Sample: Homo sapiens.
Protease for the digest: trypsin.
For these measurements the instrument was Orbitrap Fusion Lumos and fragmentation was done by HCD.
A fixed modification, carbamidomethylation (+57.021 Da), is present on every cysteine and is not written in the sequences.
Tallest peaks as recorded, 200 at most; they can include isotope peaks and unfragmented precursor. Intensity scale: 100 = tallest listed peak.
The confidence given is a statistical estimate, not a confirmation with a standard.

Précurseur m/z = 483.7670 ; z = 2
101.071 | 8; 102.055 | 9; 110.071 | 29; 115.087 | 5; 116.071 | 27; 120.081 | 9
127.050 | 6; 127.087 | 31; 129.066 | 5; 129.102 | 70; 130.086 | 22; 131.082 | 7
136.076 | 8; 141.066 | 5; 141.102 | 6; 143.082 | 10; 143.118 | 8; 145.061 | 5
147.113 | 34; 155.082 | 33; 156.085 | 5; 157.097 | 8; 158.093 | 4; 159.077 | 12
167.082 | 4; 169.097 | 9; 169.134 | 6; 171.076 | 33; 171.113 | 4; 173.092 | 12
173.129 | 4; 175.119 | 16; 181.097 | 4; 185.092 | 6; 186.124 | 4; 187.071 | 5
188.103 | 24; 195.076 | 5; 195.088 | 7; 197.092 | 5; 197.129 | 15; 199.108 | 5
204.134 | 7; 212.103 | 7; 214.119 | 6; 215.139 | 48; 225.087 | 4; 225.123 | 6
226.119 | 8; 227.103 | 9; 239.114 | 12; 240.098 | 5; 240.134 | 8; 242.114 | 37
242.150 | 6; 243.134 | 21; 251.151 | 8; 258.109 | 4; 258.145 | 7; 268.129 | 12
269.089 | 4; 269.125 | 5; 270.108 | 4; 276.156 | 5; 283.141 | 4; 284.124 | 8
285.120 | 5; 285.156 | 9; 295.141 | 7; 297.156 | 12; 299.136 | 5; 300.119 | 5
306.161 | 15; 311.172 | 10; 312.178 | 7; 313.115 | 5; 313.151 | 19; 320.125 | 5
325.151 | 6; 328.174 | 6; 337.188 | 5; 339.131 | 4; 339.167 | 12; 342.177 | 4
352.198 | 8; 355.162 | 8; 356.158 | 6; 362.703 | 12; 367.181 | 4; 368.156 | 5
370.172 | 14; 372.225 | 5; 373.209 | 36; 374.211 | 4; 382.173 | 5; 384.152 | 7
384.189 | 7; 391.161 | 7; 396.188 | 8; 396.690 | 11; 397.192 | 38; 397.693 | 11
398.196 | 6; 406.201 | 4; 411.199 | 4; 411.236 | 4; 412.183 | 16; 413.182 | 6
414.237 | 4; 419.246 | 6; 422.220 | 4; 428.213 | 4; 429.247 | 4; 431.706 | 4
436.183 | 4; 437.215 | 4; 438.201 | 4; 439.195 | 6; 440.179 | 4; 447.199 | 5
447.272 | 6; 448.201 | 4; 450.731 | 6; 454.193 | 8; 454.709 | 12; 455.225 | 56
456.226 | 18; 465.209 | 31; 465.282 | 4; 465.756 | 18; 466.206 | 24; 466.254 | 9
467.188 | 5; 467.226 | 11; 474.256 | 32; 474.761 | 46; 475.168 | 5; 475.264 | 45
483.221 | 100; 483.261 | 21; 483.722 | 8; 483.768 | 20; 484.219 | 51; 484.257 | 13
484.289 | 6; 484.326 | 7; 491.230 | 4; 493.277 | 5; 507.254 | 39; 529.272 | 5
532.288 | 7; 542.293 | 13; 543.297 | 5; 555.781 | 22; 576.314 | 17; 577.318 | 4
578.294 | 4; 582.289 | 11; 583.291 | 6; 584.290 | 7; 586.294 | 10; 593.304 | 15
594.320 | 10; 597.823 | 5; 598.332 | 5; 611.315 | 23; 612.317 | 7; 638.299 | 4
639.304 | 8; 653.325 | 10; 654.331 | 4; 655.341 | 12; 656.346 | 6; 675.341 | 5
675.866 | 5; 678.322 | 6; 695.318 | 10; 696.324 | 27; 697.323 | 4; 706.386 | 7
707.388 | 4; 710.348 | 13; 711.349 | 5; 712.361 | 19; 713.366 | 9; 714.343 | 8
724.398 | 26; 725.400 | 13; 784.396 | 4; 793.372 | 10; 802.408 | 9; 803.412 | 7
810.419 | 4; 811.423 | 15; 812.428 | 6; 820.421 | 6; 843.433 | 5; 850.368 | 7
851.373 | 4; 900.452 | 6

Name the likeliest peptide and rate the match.
ELLHTPEK
Assignment confidence: 99%
Could also be: none found

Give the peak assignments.
102.055 -> a1 | 110.071 -> imm(H) | 129.102 -> y1-H2O | 130.086 -> y1-NH3 | 147.113 -> y1 | 215.139 -> a2 | 225.123 -> b2-H2O | 243.134 -> b2 | 258.145 -> y2-H2O | 276.156 -> y2 | 297.156 -> y5-H2O++ | 306.161 -> y5++ | 337.188 -> b6-H2O++ | 352.198 -> internal-LHT | 362.703 -> y6++ | 373.209 -> y3 | 374.211 -> y3 iso1 | 419.246 -> y7++ | 465.209 -> internal-HTPE | 465.282 -> a4 | 474.256 -> y4 | 474.761 -> p-H2O++ | 475.264 -> p-H2O++ iso1 | 483.768 -> p++ | 493.277 -> b4 | 576.314 -> b5-H2O | 577.318 -> b5-H2O iso1 | 593.304 -> y5-H2O | 594.320 -> b5 | 611.315 -> y5 | 612.317 -> y5 iso1 | 706.386 -> y6-H2O | 707.388 -> y6-H2O iso1 | 724.398 -> y6 | 725.400 -> y6 iso1 | 802.408 -> b7-H2O | 803.412 -> b7-H2O iso1 | 820.421 -> b7

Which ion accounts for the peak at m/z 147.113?
The ion at m/z 147.113 is y1, corresponding to the last residue (K), charge 1+.